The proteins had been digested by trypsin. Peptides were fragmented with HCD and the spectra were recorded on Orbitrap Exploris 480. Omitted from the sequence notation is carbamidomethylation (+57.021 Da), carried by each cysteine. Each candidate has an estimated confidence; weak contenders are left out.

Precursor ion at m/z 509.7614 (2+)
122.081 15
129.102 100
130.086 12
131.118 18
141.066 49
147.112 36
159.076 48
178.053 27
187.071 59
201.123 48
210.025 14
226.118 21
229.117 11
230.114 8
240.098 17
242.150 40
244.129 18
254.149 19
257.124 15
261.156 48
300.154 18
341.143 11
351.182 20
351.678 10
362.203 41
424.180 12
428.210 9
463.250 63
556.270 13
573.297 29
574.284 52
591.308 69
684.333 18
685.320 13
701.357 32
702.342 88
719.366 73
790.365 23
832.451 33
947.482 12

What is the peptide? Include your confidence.
ADIQQTTNK
Confidence: firm

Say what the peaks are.
129.10 y1-H2O | 702.34 y6-NH3 | 719.37 y6 | 591.31 y5 | 463.25 y4 | 187.07 b2 | 574.28 y5-NH3 | 201.12 DI-CO internal | 261.16 y2 | 159.08 a2 | 362.20 y3 | 242.15 IQ internal | 147.11 y1 | 832.45 y7 | 701.36 y6-H2O | 573.30 y5-H2O | 351.18 y6-H2O²⁺ | 244.13 y2-NH3 | 300.15 b3 | 257.12 QQ internal | 556.27 b5 | 130.09 y1-NH3 | 947.48 y8 | 229.12 DI internal | 428.21 b4 | 230.11 QT internal

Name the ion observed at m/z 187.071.
The m/z 187.071 peak is b2, meaning the first 2 residues (AD), charge 1+.

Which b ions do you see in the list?
b2, b3, b4 and b5.